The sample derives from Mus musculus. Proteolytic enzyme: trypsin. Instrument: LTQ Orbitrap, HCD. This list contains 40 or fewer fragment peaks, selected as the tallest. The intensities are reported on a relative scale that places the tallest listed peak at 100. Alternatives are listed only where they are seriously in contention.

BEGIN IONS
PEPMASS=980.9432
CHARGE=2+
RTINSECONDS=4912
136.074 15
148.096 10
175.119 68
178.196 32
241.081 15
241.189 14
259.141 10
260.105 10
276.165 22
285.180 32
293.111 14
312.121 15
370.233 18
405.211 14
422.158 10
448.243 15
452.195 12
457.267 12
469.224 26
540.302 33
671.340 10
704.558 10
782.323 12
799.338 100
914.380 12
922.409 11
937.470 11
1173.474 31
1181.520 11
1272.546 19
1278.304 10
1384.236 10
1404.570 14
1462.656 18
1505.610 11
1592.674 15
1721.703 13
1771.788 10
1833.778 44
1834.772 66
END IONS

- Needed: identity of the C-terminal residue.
  That is arginine (R).

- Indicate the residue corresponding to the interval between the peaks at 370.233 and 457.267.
  The two peaks differ by 87.034; this matches serine (S), residue mass 87.032.

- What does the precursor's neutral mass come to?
  Neutral mass = 2 × (m/z − 1.00728) = 1959.872 Da.

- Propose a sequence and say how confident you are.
  [+28.0313]-VLESTMVC[+57.0215]VDNSEYMR
Match confidence: high
Not ruled out: none

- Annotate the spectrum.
  136.074: imm Y
175.119: y1
241.189: b2
260.105: int. VC[+57.0215]
293.111: int. EY
370.233: b3
452.195: y3-NH3
457.267: b4
469.224: y3
540.302: b5-H2O
671.340: b6-H2O
782.323: y6-NH3
799.338: y6
914.380: y7
1173.474: y9
1272.546: y10
1833.778: y15
1834.772: y15 M+1

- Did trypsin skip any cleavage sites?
  Missed cleavages: none.